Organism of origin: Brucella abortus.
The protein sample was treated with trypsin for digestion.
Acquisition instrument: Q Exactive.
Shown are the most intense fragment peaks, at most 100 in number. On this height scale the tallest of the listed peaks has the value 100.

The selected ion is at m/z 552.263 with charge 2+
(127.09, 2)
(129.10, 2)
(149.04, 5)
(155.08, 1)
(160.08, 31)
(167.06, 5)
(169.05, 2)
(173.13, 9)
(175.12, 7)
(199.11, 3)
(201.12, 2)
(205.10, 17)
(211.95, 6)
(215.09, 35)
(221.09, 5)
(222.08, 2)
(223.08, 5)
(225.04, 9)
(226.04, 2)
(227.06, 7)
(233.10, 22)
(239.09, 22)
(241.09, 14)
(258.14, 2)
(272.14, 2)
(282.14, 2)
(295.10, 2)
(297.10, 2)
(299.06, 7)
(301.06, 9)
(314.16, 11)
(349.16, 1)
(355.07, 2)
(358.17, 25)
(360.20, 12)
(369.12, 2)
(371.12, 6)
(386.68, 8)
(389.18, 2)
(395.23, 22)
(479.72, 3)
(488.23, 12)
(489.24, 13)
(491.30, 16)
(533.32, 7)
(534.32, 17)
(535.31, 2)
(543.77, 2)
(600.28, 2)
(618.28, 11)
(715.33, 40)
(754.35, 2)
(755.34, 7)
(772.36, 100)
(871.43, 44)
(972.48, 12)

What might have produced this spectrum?
  MTVGPEEANR | 99%

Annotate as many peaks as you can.
ion	m/z
internal GP-28	127.09
internal GP	155.08
internal TV-28	173.13
y1	175.12
internal TV	201.12
a2	205.10
b2-18	215.09
b2	233.10
internal TVG	258.14
y2-17	272.14
b3-18	314.16
y6-18^2+	349.16
y6^2+	358.17
y3	360.20
y7^2+	386.68
b4	389.18
y4	489.24
y5-18	600.28
y5	618.28
y6	715.33
y7-18	754.35
y7-17	755.34
y7	772.36
y8	871.43
y9	972.48

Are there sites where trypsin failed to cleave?
Missed sites: 0.

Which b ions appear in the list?
b2 and b4.

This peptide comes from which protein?
Histidinol-phosphate aminotransferase (hisC, Q57AR7), residues 345 to 354.

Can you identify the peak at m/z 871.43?
m/z 871.43 is labelled y8, which refers to the last 8 residues (VGPEEANR), charge 1+.